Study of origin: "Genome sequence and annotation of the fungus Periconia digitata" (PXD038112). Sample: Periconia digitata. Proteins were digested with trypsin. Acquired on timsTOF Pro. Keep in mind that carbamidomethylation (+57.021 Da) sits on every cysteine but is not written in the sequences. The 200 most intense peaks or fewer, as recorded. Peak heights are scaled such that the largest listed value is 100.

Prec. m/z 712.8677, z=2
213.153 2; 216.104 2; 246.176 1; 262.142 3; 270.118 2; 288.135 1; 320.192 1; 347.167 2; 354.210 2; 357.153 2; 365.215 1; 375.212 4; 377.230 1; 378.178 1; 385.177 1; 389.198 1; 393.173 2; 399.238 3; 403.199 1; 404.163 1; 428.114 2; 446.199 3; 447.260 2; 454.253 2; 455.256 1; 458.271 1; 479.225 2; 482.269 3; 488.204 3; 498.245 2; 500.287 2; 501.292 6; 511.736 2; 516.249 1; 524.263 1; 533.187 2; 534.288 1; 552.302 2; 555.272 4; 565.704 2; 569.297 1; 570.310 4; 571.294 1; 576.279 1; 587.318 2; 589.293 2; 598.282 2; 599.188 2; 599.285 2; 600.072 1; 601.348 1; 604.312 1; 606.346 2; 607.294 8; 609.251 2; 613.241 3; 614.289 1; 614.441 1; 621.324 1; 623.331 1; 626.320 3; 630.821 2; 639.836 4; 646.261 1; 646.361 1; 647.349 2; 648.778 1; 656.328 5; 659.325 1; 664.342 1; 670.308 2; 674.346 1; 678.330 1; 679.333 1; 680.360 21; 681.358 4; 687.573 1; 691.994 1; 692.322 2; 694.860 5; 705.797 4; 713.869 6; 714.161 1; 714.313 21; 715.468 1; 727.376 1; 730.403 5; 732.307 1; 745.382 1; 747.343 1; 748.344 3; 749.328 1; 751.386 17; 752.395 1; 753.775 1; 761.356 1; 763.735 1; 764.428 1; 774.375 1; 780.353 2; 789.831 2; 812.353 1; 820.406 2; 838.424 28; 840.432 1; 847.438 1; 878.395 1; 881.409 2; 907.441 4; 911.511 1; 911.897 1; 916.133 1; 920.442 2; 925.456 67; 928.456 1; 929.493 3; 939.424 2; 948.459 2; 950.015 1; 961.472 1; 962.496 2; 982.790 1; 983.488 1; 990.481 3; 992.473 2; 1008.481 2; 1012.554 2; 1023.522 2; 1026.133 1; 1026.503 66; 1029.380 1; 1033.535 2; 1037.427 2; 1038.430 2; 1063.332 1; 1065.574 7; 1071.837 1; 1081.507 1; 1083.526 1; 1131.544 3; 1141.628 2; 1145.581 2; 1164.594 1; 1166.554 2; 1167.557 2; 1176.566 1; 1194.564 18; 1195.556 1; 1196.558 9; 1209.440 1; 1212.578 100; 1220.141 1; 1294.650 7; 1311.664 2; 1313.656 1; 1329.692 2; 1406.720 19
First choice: IVWTSSAFSALDK
Est. probability: 99%
Modifications: none
Chemical formula: C66H101N15O20
Monoisotopic mass: 1423.7347 Da
Explained intensity: 58%
Backbone bonds with an ion: 8 of 12
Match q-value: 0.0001
Protein's organism: Periconia digitata
Neutral mass: 1423.721 Da
Residues whose order the peaks leave open: F8-L11, D12-K13
Ions assigned: y2 at 262.142; SSAF internal at 393.173; b3 at 399.238; b4-H2O at 482.269; b4 at 500.287; b5-H2O at 569.297; b5 at 587.318; y11-NH3(2+) at 598.282; y12(2+) at 656.328; b6 at 674.346; y6 at 680.360; y6 13C at 681.358; b7-H2O at 727.376; b7 at 745.382; y7 at 751.386; y7 13C at 752.395; y8-H2O at 820.406; y8 at 838.424; y9-H2O at 907.441; y9 at 925.456; b9-H2O at 961.472; y10-H2O at 1008.481; y10 at 1026.503; b11-H2O at 1145.581; y11-H2O at 1194.564; y11 at 1212.578; y12-NH3 at 1294.650; y12 at 1311.664